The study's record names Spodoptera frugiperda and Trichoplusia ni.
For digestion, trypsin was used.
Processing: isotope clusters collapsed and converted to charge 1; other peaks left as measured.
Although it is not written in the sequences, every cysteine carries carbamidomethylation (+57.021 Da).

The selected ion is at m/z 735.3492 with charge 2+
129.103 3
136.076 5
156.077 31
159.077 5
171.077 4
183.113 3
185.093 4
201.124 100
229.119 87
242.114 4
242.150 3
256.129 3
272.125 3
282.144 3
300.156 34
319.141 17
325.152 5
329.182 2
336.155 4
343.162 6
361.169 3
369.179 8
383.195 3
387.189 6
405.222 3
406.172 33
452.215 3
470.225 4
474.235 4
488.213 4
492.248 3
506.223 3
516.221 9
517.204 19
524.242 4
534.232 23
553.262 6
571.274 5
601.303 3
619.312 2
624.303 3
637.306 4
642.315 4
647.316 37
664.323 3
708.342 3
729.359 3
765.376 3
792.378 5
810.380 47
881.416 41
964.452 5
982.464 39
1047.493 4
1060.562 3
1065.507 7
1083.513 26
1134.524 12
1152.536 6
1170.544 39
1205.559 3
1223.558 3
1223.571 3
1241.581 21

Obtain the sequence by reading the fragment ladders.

Given a precursor m/z of 735.3492 and a charge of 2+, the neutral mass equals 1468.684 Da.

y fragments, read from the C-terminus, starting with one water and one proton (19.018):
y1 156.077: +137.059 = H
y2 319.141: +163.064 = Y
y3 406.172: +87.031 = S
y4 534.232: +128.060 = Q
y5 647.316: +113.084 = L/I
y6 810.380: +163.064 = Y
y7 881.416: +71.036 = A
y8 982.464: +101.048 = T
y9 1083.513: +101.049 = T
y10 1170.544: +87.031 = S
y11 1241.581: +71.037 = A
Beyond the last y ion, up to the whole peptide (MH+): 228.11 = a mass that would fit D + L/I, or E + V, or M + P

Take a proton (1.007) as the start and read the b series from the N-terminus:
b2 229.119: +228.112 = a mass that would fit D + L/I, or E + V, or M + P
b3 300.156: +71.037 = A
b4 387.189: +87.033 = S

The steps fix <228.112>ASTTAYLQSYH, where a mass stands for residues that they leave open. I and L are not distinguished.

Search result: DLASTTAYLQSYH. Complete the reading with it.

228.112: DL, 228.111 by calculation
The whole peptide comes to 1468.683 Da, against 1468.684 measured.

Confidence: confident
Marked peaks: imm Y (136.08) | y1 (156.08) | int(AS) (159.08) | a2 (201.12) | b2 (229.12) | int(LQ) (242.15) | b3-H2O (282.14) | b3 (300.16) | y2 (319.14) | int(LQS) (329.18) | int(TAY) (336.16) | b4-H2O (369.18) | b4 (387.19) | y3 (406.17) | b5-H2O (470.23) | int(YLQS) (492.25) | y4-H2O (516.22) | y4-NH3 (517.20) | y4 (534.23) | b6-H2O (571.27) | b7-H2O (642.32) | y5 (647.32) | y6 (810.38) | y7 (881.42) | y8-H2O (964.45) | y8 (982.46) | b10-NH3 (1047.49) | y9-H2O (1065.51) | y9 (1083.51) | b11-NH3 (1134.52) | y10-H2O (1152.54) | y10 (1170.54) | y11-H2O (1223.57) | y11 (1241.58)